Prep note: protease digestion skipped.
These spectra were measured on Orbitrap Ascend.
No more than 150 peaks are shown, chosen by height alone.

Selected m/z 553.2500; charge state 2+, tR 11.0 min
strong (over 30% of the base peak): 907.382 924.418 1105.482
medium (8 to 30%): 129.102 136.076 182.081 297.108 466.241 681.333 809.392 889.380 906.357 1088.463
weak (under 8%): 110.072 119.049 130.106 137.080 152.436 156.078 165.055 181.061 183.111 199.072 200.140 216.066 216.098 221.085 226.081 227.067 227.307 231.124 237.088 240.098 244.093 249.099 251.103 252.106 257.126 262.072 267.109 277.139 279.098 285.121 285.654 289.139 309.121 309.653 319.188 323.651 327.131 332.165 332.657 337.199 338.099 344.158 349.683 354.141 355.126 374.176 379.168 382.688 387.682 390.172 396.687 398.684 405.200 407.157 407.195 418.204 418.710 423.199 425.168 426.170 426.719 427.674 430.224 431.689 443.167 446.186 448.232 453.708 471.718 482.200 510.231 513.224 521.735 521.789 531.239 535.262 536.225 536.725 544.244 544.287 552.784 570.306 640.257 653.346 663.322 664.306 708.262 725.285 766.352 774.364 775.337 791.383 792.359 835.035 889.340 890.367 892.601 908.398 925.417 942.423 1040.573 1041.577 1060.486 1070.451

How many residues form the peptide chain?
Number of residues: 9.

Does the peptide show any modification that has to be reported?
No, nothing to report.

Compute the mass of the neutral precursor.
Evaluating 2 × (m/z − 1.00728) gives 1104.485 Da.

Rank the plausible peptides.
1. AKHESQQDY: almost certain

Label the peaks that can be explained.
mz,ion
110.072,H immonium
136.076,Y immonium
137.080,Y immonium+i
182.081,y1
183.111,b2-NH3
200.140,b2
216.098,internal SQ
244.093,internal QD
249.099,internal HE-H2O
257.126,internal QQ
267.109,internal HE
277.139,b5^2
279.098,y2-H2O
297.108,y2
319.188,b3-H2O
332.165,b6-H2O^2
332.657,b6-NH3^2
337.199,b3
344.158,internal SQQ
354.141,internal HES
396.687,b7-NH3^2
405.200,b7^2
407.157,y3-H2O
425.168,y3
426.170,y3+i
448.232,b4-H2O
453.708,b8-H2O^2
466.241,b4
482.200,internal HESQ
535.262,b5-H2O
544.244,precursor-H2O^2
640.257,y5
663.322,b6-H2O
664.306,b6-NH3
681.333,b6
791.383,b7-H2O
792.359,b7-NH3
809.392,b7
889.340,y7-NH3
906.357,y7
924.418,b8
925.417,b8+i

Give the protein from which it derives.
Src substrate cortactin (CTTN, Q14247), residues 294 to 302.

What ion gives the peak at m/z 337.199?
The ion at m/z 337.199 is b3, corresponding to the first 3 residues (AKH), charge 1+.